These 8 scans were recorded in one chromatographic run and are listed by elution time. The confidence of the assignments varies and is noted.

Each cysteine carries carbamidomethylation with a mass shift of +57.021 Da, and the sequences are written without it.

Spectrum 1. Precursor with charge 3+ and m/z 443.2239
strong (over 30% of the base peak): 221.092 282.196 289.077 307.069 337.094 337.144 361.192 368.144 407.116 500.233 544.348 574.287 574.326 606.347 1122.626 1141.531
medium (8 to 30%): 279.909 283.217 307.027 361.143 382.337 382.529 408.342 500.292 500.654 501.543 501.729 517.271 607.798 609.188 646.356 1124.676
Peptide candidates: unassigned

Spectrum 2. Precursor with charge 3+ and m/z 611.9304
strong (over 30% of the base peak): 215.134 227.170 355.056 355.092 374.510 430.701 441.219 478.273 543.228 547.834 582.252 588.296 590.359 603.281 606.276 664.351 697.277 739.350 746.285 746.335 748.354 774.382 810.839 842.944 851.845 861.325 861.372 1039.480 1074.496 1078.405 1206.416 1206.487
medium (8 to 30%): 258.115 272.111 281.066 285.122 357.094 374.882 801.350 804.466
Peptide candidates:
* LTEFHQSFM(+15.99)DEYRD (prob. 85%)
* none of these (prob. 15%)
Share of listed intensity explained: 18%
Peaks accounted for: 582.252: y4, 697.277: y5, 1078.405: y8, 1206.487: y9, 215.134: b2, 851.845: y13-H2O(2+), 739.350: b6-NH3

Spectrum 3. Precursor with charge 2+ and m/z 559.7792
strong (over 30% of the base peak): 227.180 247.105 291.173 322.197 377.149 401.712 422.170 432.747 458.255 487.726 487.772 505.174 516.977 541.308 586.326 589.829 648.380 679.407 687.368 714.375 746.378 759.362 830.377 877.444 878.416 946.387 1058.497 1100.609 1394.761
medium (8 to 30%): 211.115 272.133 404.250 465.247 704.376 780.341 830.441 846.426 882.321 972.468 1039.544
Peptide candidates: no confident match

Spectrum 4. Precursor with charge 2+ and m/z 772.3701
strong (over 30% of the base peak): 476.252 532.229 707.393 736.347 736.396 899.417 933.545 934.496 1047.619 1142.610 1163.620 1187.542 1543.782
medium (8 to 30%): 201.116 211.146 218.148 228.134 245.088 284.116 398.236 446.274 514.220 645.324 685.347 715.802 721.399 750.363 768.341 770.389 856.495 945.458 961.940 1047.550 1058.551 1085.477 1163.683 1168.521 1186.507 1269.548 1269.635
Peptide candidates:
* LPM(+15.99)TWYPESFTR (prob. 95%)
Share of listed intensity explained: 26%
Peaks accounted for: 736.347: y6, 899.417: y7, 1085.477: y8, 1186.507: y9, 715.802: y11(2+), 211.146: b2, 645.324: b5, 1168.521: y9-H2O, 1269.548: y10-CH4SO

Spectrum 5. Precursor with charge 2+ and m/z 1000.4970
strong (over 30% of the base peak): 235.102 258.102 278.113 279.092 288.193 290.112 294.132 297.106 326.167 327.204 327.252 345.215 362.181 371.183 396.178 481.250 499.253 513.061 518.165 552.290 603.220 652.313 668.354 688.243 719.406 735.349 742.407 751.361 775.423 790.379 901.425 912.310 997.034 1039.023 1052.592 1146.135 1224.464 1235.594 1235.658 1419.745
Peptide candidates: unknown

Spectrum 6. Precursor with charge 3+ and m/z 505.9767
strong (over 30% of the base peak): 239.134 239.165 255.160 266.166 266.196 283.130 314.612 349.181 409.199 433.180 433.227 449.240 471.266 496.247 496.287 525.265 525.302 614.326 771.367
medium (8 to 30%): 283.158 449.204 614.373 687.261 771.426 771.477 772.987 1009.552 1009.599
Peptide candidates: no confident match

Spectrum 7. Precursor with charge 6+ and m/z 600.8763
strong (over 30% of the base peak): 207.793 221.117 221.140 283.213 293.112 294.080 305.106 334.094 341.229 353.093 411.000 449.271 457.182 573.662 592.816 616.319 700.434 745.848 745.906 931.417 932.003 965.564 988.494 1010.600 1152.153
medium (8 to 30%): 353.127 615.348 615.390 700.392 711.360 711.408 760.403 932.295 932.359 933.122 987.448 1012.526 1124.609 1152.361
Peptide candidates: no reliable match

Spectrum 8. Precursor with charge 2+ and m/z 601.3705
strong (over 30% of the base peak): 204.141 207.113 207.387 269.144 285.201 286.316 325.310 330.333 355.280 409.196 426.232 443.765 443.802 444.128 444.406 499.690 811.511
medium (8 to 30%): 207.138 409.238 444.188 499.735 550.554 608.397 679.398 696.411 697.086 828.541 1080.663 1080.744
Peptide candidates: no peptide assigned

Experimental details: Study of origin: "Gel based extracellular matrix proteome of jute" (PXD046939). This sample is of Corchorus olitorius origin. The sample: strain: O-4; material: seedling. enzyme=trypsin. MS used: TripleTOF 6600.